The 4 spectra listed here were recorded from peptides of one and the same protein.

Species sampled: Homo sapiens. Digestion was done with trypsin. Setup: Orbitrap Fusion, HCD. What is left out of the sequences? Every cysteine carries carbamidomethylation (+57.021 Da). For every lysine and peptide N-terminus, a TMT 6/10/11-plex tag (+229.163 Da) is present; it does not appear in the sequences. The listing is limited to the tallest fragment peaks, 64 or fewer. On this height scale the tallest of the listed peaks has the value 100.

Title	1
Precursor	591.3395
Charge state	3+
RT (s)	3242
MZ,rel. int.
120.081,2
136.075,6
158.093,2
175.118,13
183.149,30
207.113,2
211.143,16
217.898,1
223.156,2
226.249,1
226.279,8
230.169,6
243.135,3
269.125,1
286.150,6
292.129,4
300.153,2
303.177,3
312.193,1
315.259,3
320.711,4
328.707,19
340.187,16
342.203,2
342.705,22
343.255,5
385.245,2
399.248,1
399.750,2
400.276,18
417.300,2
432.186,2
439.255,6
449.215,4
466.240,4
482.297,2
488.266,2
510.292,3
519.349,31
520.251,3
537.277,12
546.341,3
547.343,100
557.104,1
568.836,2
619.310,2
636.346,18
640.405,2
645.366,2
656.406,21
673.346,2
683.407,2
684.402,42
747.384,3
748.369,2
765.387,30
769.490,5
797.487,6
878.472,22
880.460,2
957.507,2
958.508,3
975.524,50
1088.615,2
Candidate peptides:
1. LGFHLPLEVAYQR	0.99
Matched peaks: immonium F = 120.081, immonium Y = 136.075, y1-NH3 = 158.093, y1 = 175.118, int. LP-CO = 183.149, int. LP = 211.143, whole tag = 230.169, int. LE = 243.135, y2-NH3 = 286.150, int. YQ = 292.129, int. EVA = 300.153, y2 = 303.177, a1 = 315.259, int. PLE = 340.187, int. LEV = 342.203, b4 2+ = 342.705, b1 = 343.255, b5 2+ = 399.248, b2 = 400.276, int. PLEV = 439.255, y3-NH3 = 449.215, y3 = 466.240, y8 2+ = 488.266, int. PLEVA = 510.292, a3 = 519.349, y4-NH3 = 520.251, y4 = 537.277, b3 = 547.343, b8 2+ = 568.836, y5 = 636.346, a4 = 656.406, b4 = 684.402, y6-H2O = 747.384, y6-NH3 = 748.369, y6 = 765.387, a5 = 769.490, b5 = 797.487, y7 = 878.472, y8-H2O = 957.507, y8 = 975.524, y9 = 1088.615

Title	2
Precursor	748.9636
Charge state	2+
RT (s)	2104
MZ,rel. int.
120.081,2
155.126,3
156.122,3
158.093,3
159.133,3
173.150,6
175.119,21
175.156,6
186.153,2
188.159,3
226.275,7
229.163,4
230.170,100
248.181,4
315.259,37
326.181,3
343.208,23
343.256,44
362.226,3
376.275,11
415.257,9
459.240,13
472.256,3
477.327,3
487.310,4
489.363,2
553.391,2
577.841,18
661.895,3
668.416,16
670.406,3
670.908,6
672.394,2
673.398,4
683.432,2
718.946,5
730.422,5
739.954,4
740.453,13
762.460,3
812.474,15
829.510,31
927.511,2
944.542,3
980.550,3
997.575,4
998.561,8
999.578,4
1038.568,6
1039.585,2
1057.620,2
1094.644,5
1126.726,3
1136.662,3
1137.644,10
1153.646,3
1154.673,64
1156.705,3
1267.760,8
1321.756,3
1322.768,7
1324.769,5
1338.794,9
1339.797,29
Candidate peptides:
1. LPLDKEPAR	0.99
Matched peaks: y1-NH3 = 158.093, y1 = 175.119, whole tag = 230.170, a1 = 315.259, y3-NH3 = 326.181, y3 = 343.208, b1 = 343.256, y5 2+ = 415.257, y4 = 472.256, int. KE = 487.310, b3 = 553.391, y8 2+ = 577.841, b4 = 668.416, int. PLDK = 683.432, precursor-H2O 2+ = 739.954, precursor-NH3 2+ = 740.453, y5-NH3 = 812.474, y5 = 829.510, y6-NH3 = 927.511, y6 = 944.542, y7 = 1057.620, y8-H2O = 1136.662, y8-NH3 = 1137.644, y8 = 1154.673

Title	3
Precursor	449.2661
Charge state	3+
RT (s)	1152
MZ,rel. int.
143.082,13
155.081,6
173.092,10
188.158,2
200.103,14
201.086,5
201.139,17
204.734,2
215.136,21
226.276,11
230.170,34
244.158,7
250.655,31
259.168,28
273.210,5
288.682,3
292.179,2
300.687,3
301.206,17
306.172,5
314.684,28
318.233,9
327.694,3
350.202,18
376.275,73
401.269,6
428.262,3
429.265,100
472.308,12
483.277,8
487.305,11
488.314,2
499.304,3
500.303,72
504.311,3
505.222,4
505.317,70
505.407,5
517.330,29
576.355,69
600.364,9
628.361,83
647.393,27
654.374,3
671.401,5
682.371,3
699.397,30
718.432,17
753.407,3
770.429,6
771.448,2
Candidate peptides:
1. AQAQAAAEK	0.99
Matched peaks: int. AA = 143.082, int. AE-CO = 173.092, int. QA = 200.103, int. AE = 201.086, whole tag = 230.170, y2-H2O 2+ = 244.158, a1 = 273.210, y3 2+ = 288.682, b1 = 301.206, y1 = 376.275, a2 = 401.269, b2 = 429.265, a3 = 472.308, b3-NH3 = 483.277, y2-H2O = 487.305, b3 = 500.303, y2 = 505.317, y3 = 576.355, a4 = 600.364, b4 = 628.361, y4 = 647.393, a5 = 671.401, b5-NH3 = 682.371, b5 = 699.397, y5 = 718.432, b6-NH3 = 753.407, b6 = 770.429

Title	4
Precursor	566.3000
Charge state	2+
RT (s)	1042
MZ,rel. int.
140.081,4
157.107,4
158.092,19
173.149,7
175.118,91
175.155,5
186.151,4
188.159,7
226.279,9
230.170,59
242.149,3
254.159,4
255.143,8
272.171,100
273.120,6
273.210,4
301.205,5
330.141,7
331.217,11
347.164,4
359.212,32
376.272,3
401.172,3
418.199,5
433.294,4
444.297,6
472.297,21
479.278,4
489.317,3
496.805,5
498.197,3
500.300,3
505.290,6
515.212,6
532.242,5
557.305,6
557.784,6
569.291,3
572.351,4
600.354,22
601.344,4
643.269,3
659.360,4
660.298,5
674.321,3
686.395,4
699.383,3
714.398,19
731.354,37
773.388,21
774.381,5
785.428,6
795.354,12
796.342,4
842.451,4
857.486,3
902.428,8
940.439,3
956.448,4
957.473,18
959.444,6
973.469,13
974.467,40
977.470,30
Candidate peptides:
1. ELQNAGDR	0.99
Matched peaks: y1-H2O = 157.107, y1-NH3 = 158.092, y1 = 175.118, whole tag = 230.170, int. LQ = 242.149, y2-NH3 = 273.120, y3-NH3 = 330.141, a1 = 331.217, y3 = 347.164, b1 = 359.212, y4-NH3 = 401.172, y4 = 418.199, a2 = 444.297, b2 = 472.297, y5-NH3 = 515.212, y5 = 532.242, precursor-H2O 2+ = 557.305, precursor-NH3 2+ = 557.784, a3 = 572.351, b3 = 600.354, y6-NH3 = 643.269, y6 = 660.298, a4 = 686.395, b4 = 714.398, y7 = 773.388, b5 = 785.428, b6 = 842.451, b7-NH3 = 940.439, b7 = 957.473

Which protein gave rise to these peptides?
Plectin (PLEC, Q15149).